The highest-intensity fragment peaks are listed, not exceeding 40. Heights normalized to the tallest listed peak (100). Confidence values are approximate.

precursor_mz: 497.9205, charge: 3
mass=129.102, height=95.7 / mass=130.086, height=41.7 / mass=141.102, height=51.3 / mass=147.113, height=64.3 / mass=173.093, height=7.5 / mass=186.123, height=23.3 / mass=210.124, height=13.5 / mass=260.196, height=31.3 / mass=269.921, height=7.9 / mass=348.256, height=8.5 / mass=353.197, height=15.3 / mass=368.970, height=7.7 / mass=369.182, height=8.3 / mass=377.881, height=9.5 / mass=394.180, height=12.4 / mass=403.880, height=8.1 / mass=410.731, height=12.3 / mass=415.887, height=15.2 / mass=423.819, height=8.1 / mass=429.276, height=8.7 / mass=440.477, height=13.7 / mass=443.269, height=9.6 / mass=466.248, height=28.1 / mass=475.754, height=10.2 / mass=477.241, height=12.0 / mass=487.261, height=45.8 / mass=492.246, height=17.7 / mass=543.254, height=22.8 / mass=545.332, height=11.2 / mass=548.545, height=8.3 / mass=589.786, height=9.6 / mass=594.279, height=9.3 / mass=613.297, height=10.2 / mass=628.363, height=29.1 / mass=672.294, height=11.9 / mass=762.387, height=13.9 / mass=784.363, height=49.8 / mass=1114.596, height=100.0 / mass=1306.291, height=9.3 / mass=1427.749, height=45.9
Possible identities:
  [Carbamidomethyl]-KQNDEKM[Oxidation]DAVLK (confidence 0.70)
  K[Carbamidomethyl]QNDEKM[Oxidation]DAVLK (confidence 0.20)
The doubt is over which residue is modified.
Observed mass: 1490.740 Da
Peak assignments (best match): y1 (147.113), y2 (260.196), y5 (545.332), y7++ (410.731), y10++ (589.786), b1 (186.123), b4 (543.254), b5 (672.294), y1-H2O (129.102), y1-NH3 (130.086), y6-CH4SO (628.363), y8-H2O++ (466.248), p-NH3+++ (492.246)

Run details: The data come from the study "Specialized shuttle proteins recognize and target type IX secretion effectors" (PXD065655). The material is from Flavobacterium johnsoniae. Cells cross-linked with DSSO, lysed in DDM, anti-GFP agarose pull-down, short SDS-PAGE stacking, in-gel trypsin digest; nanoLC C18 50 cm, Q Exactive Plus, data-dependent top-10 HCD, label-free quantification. Experimental condition: strain: CJ1827 (streptomycin-resistant derivative of ATCC 17061); material: cell lysate; medium: Casitone Yeast Extract (CYE); extract: anti-GFP co-immunoprecipitation after DSSO cross-linking. Digestion enzyme: trypsin. Instrument for these spectra: Q Exactive Plus. Charge deconvolution was applied to those fragments whose charge was readable.